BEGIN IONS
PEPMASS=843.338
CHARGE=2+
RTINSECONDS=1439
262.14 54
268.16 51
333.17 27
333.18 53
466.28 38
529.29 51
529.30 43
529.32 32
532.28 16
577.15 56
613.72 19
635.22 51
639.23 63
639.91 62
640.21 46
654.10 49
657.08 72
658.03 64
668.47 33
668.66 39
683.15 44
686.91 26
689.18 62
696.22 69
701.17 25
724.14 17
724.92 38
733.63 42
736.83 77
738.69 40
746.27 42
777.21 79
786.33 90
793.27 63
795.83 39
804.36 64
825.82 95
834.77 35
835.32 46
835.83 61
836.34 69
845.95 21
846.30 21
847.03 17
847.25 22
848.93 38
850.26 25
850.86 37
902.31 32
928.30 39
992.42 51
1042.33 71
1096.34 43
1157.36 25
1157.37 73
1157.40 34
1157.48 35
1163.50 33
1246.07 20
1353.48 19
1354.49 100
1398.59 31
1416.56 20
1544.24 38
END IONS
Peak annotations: 262.14: y_2; 333.18: y_3; 529.30: y_5; 928.30: b_6; 1042.33: b_7; 1157.37: b_8; 1353.48: b_10
Rank 1: DRY[Phospho]Y[Phospho]GINDPVADK
Match confidence: fairly confident, 90%
Formula: C67H102N18O29P2
Monoisotopic mass: 1684.6535 Da
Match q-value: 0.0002
From protein: Pre-mRNA-splicing factor RBM22 (RBM22, Q9NW64)
Residues: 200-212
Order not shown by the fragments: D1-I6, P9-V10, D12-K13

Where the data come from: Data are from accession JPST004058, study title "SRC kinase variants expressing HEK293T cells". Organism of origin: Homo sapiens. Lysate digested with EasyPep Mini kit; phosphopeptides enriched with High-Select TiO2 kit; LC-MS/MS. Experimental condition: strain: HEK293T; material: cell lysate; extract: TiO2 phosphopeptide enrichment. The sample was digested using trypsin.